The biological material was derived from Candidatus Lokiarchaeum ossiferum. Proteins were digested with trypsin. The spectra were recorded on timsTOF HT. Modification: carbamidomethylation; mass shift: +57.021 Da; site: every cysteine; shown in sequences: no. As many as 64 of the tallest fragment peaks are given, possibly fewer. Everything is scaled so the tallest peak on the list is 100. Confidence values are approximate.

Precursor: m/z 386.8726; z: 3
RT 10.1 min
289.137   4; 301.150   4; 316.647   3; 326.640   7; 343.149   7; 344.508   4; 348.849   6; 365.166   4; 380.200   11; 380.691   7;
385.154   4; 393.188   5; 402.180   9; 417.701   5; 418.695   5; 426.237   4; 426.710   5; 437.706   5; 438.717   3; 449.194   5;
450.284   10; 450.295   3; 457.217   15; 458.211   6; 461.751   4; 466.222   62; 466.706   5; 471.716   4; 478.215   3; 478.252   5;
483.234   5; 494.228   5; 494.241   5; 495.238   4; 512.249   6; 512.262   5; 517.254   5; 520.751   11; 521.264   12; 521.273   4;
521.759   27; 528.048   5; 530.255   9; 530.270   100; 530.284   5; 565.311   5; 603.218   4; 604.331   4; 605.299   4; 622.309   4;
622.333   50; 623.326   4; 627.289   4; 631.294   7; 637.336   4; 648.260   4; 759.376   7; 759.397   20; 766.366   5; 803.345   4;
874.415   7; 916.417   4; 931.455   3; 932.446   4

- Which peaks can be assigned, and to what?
  - y3 +RFK, 450.284
- y4 +D, 565.311
- y5 +G, 622.333
- y6 +H, 759.397
- y6²⁺, 380.200
- y7 +D, 874.415
- y7²⁺, 437.706
- y8 +G, 931.455
- y8²⁺, 466.222
- y9²⁺ +K, 530.270
- y5-H2O, 604.331
- y5-NH3, 605.299
- y8-H2O²⁺, 457.217
- y9-H2O²⁺, 521.264
- y9-NH3²⁺, 521.759
- b6-NH3²⁺, 289.137
- KGD internal, 301.150

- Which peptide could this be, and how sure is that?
  - VKGDHGDRFK (prob. 99%)

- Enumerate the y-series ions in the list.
  y3, y4, y5, y6, y7, y8 and y9.

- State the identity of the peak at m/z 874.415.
  The ion observed at m/z 874.415 is y7. It represents the last 7 residues (DHGDRFK), charge 1+.

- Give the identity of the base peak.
  That peak, m/z 530.270, is y9²⁺: the last 9 residues (KGDHGDRFK), charge 2+.